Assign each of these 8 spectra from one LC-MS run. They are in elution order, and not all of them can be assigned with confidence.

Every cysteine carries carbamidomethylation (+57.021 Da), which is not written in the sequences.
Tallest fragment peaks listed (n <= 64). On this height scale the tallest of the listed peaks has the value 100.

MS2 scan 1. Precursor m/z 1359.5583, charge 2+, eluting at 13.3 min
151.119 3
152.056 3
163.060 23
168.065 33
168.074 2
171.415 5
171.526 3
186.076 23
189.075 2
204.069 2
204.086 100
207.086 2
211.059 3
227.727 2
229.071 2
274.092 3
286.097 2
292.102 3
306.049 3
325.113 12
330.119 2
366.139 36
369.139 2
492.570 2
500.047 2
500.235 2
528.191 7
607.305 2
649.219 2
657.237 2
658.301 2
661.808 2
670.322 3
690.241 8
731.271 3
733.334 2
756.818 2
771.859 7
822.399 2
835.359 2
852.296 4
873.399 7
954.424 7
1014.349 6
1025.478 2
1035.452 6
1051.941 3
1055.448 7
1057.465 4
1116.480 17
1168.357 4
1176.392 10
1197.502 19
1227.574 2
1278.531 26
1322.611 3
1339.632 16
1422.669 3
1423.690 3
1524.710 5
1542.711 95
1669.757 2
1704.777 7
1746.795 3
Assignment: unknown

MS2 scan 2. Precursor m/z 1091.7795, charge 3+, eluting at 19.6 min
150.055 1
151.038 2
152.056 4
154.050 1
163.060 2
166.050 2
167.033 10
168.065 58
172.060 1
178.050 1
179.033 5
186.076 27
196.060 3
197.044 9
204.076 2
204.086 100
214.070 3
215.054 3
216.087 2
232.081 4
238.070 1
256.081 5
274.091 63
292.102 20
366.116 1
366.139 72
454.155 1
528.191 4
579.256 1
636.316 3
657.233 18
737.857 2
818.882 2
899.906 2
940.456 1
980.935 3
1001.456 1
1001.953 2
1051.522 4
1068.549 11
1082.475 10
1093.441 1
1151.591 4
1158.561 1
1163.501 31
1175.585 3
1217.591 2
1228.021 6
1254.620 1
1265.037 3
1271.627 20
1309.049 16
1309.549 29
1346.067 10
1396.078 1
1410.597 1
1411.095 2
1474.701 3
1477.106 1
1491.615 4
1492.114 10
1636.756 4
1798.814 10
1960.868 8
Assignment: KTLFCN(+2204.77)ASK
Probability: 90%
Error: +0.3 ppm; Explained intensity: 68%; Order not shown by the fragments: T2-F4, C5-K9
Peak annotations:
150.055 1 none
151.038 2 none
152.056 4 none
154.050 1 none
163.060 2 none
166.050 2 none
167.033 10 none
168.065 58 ox HexNAc-2H2O
172.060 1 none
178.050 1 none
179.033 5 none
186.076 27 ox HexNAc-H2O
196.060 3 none
197.044 9 none
204.076 2 none
204.086 100 ox HexNAc
214.070 3 none
215.054 3 none
216.087 2 none
232.081 4 none
238.070 1 none
256.081 5 none
274.091 63 ox NeuAc-H2O
292.102 20 ox NeuAc
366.116 1 none
366.139 72 ox HexHexNAc
454.155 1 none
528.191 4 ox Hex2HexNAc
579.256 1 y(5)
636.316 3 Y1^2+
657.233 18 ox HexHexNAcNeuAc
737.857 2 Y2^2+
818.882 2 Y3^2+
899.906 2 Y4^2+
940.456 1 y(8)
980.935 3 Y5^2+
1001.456 1 none
1001.953 2 none
1051.522 4 none
1068.549 11 Y0
1082.475 10 none
1093.441 1 none
1151.591 4 none
1158.561 1 none
1163.501 31 none
1175.585 3 none
1217.591 2 none
1228.021 6 none
1254.620 1 none
1265.037 3 none
1271.627 20 Y1
1309.049 16 none
1309.549 29 none
1346.067 10 none
1396.078 1 none
1410.597 1 none
1411.095 2 none
1474.701 3 Y2
1477.106 1 none
1491.615 4 none
1492.114 10 none
1636.756 4 Y3
1798.814 10 Y4
1960.868 8 Y5

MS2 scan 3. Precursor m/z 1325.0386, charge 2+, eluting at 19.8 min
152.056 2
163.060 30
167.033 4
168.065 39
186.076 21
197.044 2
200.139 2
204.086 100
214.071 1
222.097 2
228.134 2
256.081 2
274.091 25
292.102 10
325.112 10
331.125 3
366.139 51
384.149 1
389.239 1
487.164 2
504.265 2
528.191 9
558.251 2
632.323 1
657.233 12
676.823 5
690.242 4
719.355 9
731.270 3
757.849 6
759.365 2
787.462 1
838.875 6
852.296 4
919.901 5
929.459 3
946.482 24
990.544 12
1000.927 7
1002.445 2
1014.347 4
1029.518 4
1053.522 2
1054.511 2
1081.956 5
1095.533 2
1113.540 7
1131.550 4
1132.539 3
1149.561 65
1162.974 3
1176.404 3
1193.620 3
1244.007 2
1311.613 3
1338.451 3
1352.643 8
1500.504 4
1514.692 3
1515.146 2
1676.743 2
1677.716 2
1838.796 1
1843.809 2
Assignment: NISQDLEK carrying about 1703 Da of N-glycan of unsettled composition
Probability: 90%
Peak annotations:
152.056 2 none
163.060 30 none
167.033 4 none
168.065 39 ox HexNAc-2H2O
186.076 21 ox HexNAc-H2O
197.044 2 none
200.139 2 a(2)
204.086 100 ox HexNAc
214.071 1 none
222.097 2 none
228.134 2 b(2)
256.081 2 none
274.091 25 none
292.102 10 none
325.112 10 none
331.125 3 internal SQD
366.139 51 ox HexHexNAc
384.149 1 none
389.239 1 y(3)
487.164 2 none
504.265 2 y(4)
528.191 9 ox Hex2HexNAc
558.251 2 b(5)
632.323 1 y(5)
657.233 12 none
676.823 5 Y2^2+
690.242 4 none
719.355 9 y(6)
731.270 3 none
757.849 6 Y3^2+
759.365 2 none
787.462 1 none
838.875 6 Y4^2+
852.296 4 none
919.901 5 Y5^2+
929.459 3 none
946.482 24 Y0
990.544 12 none
1000.927 7 none
1002.445 2 none
1014.347 4 none
1029.518 4 none
1053.522 2 none
1054.511 2 none
1081.956 5 none
1095.533 2 none
1113.540 7 none
1131.550 4 none
1132.539 3 none
1149.561 65 Y1
1162.974 3 none
1176.404 3 none
1193.620 3 none
1244.007 2 none
1311.613 3 none
1338.451 3 none
1352.643 8 Y2
1500.504 4 none
1514.692 3 Y3
1515.146 2 none
1676.743 2 Y4
1677.716 2 none
1838.796 1 Y5
1843.809 2 none

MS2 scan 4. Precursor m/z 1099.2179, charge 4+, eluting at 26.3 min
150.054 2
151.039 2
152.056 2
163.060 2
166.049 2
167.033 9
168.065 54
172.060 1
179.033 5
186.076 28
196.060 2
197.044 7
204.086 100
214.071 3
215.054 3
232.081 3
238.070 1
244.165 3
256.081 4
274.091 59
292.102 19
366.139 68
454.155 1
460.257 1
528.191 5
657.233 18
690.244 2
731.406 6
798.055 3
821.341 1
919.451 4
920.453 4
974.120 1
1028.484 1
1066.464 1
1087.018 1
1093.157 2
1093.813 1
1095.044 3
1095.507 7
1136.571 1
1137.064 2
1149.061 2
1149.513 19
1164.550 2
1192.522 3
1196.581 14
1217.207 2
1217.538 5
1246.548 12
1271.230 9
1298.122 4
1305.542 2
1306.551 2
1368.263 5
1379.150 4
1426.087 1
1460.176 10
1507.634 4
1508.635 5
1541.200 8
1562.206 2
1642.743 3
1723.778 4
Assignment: no reliable match

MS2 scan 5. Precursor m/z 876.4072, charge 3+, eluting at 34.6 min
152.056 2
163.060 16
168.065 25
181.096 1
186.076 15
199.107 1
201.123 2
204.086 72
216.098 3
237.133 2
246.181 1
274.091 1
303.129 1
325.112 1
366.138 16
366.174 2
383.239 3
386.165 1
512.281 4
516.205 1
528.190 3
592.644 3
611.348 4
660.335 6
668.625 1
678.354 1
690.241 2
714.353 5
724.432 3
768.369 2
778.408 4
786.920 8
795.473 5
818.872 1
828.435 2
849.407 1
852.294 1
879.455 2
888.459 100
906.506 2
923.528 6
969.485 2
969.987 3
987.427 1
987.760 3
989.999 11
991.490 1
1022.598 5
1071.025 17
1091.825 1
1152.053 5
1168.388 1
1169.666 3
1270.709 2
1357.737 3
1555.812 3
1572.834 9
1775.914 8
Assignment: TN(+1054.37)STFVQALVEHVK
Probability: 90%
Error: -0.4 ppm; Explained intensity: 86%; Order not shown by the fragments: T1-N2, V13-K14
Peak annotations:
152.056 2 none
163.060 16 none
168.065 25 ox HexNAc-2H2O
181.096 1 none
186.076 15 ox HexNAc-H2O
199.107 1 none
201.123 2 none
204.086 72 ox HexNAc
216.098 3 b(2)
237.133 2 internal HV
246.181 1 y(2)
274.091 1 none
303.129 1 b(3)
325.112 1 none
366.138 16 ox HexHexNAc
366.174 2 internal VEH
383.239 3 y(3)
386.165 1 b(4)-H2O
512.281 4 y(4)
516.205 1 none
528.190 3 ox Hex2HexNAc
592.644 3 Y1^3+
611.348 4 y(5)
660.335 6 Y2^3+
668.625 1 none
678.354 1 none
690.241 2 none
714.353 5 Y3^3+
724.432 3 y(6)
768.369 2 Y4^3+
778.408 4 none
786.920 8 Y0^2+
795.473 5 y(7)
818.872 1 none
828.435 2 none
849.407 1 b(8)
852.294 1 none
879.455 2 none
888.459 100 Y1^2+
906.506 2 y(8)-NH3
923.528 6 y(8)
969.485 2 none
969.987 3 none
987.427 1 none
987.760 3 none
989.999 11 Y2^2+
991.490 1 none
1022.598 5 y(9)
1071.025 17 Y3^2+
1091.825 1 none
1152.053 5 Y4^2+
1168.388 1 none
1169.666 3 y(10)
1270.709 2 y(11)
1357.737 3 y(12)
1555.812 3 none
1572.834 9 Y0
1775.914 8 Y1

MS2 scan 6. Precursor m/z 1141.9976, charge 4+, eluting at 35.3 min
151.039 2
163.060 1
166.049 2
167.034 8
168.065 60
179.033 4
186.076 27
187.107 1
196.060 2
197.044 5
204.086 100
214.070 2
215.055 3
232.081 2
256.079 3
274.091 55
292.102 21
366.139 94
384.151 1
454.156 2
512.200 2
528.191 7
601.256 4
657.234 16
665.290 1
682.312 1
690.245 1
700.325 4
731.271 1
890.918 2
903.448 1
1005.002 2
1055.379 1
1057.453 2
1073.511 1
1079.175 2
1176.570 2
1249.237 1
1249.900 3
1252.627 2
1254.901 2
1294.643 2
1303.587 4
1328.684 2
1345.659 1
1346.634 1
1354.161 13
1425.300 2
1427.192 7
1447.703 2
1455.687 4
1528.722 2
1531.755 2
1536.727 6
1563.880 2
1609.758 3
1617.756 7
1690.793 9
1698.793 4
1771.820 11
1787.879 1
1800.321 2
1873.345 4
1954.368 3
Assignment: no peptide assigned

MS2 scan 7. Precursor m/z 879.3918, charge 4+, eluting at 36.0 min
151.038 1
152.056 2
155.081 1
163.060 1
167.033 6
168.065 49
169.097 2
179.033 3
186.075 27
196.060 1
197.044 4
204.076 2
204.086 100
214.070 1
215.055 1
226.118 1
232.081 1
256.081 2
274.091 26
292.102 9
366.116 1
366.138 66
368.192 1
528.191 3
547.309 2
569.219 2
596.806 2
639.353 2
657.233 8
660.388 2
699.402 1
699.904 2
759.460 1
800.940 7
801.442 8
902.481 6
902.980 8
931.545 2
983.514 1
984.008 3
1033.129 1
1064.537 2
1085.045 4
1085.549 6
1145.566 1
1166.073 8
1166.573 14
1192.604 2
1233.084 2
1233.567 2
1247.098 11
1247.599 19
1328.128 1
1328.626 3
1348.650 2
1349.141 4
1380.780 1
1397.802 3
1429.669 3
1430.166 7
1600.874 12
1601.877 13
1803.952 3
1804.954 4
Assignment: VPGN(+2116.76)VTAVLGETLK
Probability: 90%
Error: -3.1 ppm; Explained intensity: 75%; Order not shown by the fragments: V1-N4, T6-A7, G10-K14
Peak annotations:
151.038 1 none
152.056 2 none
155.081 1 internal PG
163.060 1 none
167.033 6 none
168.065 49 ox HexNAc-2H2O
169.097 2 none
179.033 3 none
186.075 27 ox HexNAc-H2O
196.060 1 none
197.044 4 none
204.076 2 none
204.086 100 ox HexNAc
214.070 1 none
215.055 1 none
226.118 1 none
232.081 1 none
256.081 2 none
274.091 26 ox NeuAc-H2O
292.102 9 ox NeuAc
366.116 1 none
366.138 66 ox HexHexNAc
368.192 1 b(4)
528.191 3 ox Hex2HexNAc
547.309 2 y(5)
569.219 2 none
596.806 2 none
639.353 2 b(7)
657.233 8 ox HexHexNAcNeuAc
660.388 2 y(6)
699.402 1 Y0^2+
699.904 2 Y0^2+ isotope
759.460 1 y(7)
800.940 7 Y1^2+
801.442 8 Y1^2+ isotope
902.481 6 Y2^2+
902.980 8 Y2^2+ isotope
931.545 2 y(9)
983.514 1 Y3^2+
984.008 3 Y3^2+ isotope
1033.129 1 none
1064.537 2 Y4^2+
1085.045 4 none
1085.549 6 none
1145.566 1 Y5^2+
1166.073 8 none
1166.573 14 none
1192.604 2 none
1233.084 2 none
1233.567 2 none
1247.098 11 none
1247.599 19 none
1328.128 1 none
1328.626 3 none
1348.650 2 none
1349.141 4 none
1380.780 1 none
1397.802 3 Y0
1429.669 3 none
1430.166 7 none
1600.874 12 Y1
1601.877 13 Y1 isotope
1803.952 3 Y2
1804.954 4 Y2 isotope

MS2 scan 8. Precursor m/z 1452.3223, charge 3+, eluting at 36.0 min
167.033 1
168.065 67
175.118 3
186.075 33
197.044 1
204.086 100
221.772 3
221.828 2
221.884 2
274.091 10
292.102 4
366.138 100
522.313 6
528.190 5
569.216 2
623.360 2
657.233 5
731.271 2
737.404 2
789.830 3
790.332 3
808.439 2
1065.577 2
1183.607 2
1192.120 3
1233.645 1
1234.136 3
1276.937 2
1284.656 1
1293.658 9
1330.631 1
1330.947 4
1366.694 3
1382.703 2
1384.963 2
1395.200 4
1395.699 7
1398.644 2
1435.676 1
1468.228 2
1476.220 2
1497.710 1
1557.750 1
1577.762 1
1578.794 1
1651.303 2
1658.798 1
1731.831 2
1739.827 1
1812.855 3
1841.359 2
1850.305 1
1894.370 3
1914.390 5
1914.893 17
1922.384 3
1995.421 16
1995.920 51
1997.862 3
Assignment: LGLSFNSISAVDNGSLANTPHLR carrying about 1972 Da of N-glycan of unsettled composition
Probability: 90%
Peak annotations:
167.033 1 none
168.065 67 ox HexNAc-2H2O
175.118 3 y(1)
186.075 33 ox HexNAc-H2O
197.044 1 none
204.086 100 ox HexNAc
221.772 3 none
221.828 2 none
221.884 2 none
274.091 10 none
292.102 4 none
366.138 100 ox HexHexNAc
522.313 6 y(4)
528.190 5 ox Hex2HexNAc
569.216 2 none
623.360 2 y(5)
657.233 5 none
731.271 2 none
737.404 2 y(6)
789.830 3 none
790.332 3 none
808.439 2 y(7)
1065.577 2 y(10)
1183.607 2 none
1192.120 3 Y0^2+
1233.645 1 none
1234.136 3 none
1276.937 2 none
1284.656 1 none
1293.658 9 Y1^2+
1330.631 1 none
1330.947 4 none
1366.694 3 Y1+Fuc^2+
1382.703 2 none
1384.963 2 none
1395.200 4 Y2^2+
1395.699 7 Y2^2+ isotope
1398.644 2 none
1435.676 1 none
1468.228 2 Y2+Fuc^2+
1476.220 2 Y3^2+
1497.710 1 none
1557.750 1 none
1577.762 1 none
1578.794 1 none
1651.303 2 none
1658.798 1 none
1731.831 2 none
1739.827 1 none
1812.855 3 none
1841.359 2 none
1850.305 1 none
1894.370 3 none
1914.390 5 none
1914.893 17 none
1922.384 3 none
1995.421 16 none
1995.920 51 none
1997.862 3 none

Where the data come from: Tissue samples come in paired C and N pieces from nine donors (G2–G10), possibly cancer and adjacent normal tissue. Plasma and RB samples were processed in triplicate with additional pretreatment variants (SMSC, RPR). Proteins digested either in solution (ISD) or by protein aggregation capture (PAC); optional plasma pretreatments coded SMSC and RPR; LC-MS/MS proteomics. The digesting enzyme was trypsin. The method of fragmentation was HCD.